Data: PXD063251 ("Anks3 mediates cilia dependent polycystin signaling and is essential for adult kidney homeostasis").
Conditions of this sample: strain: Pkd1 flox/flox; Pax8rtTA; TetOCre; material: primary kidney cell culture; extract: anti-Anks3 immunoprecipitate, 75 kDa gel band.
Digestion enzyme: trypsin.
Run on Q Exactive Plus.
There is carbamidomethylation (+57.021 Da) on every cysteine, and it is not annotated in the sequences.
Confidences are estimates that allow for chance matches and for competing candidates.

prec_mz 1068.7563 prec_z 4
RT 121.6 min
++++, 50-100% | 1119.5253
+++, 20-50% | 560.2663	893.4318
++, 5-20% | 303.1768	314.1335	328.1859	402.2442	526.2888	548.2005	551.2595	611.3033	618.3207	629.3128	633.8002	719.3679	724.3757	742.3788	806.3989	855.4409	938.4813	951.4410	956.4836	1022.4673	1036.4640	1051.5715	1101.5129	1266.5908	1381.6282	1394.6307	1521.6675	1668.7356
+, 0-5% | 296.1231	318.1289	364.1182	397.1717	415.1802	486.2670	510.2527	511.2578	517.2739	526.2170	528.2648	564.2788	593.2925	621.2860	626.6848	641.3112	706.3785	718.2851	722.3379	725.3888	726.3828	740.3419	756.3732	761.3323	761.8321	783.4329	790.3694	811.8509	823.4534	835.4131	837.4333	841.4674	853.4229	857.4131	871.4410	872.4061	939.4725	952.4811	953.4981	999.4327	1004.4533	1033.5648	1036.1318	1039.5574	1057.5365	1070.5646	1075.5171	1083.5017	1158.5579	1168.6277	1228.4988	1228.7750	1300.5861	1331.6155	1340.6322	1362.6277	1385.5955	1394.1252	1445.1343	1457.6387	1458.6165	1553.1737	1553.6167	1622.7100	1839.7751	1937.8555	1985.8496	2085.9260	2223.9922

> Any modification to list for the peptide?
Yes, it bears oxidation on M27.

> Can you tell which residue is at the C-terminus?
Arginine, R.

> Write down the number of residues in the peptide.
Residues: 39.

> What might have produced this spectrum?
* VVEPSETLTIVSETPTEVHPEPSPSTM(+15.99)DFPESSTTDVQR: very high, 99%

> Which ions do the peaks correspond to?
  296.1231 internal EPS-H2O
  303.1768 y2
  314.1335 internal EPS
  318.1289 internal SET
  328.1859 b3
  364.1182 internal TM(+15.99)D
  402.2442 y3
  415.1802 internal PSET
  517.2739 y4
  528.2648 internal PSETL
  548.2005 internal PSTM(+15.99)D
  551.2595 y10-H2O 2+
  560.2663 y10 2+
  564.2788 internal PTEVH
  618.3207 y5
  629.3128 internal PSETLT
  633.8002 y11 2+
  641.3112 b6
  719.3679 y6
  806.3989 y7
  837.4333 b8-H2O
  855.4409 b8
  893.4318 y8
  938.4813 b9-H2O
  956.4836 b9
  999.4327 y18 2+
  1004.4533 y9-H2O
  1022.4673 y9
  1051.5715 b10-H2O
  1101.5129 y10-H2O
  1119.5253 y10
  1168.6277 b11
  1266.5908 y11
  1381.6282 y12
  1385.5955 y25-NH3 2+
  1394.1252 y25 2+
  2223.9922 y20

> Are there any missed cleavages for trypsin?
Zero.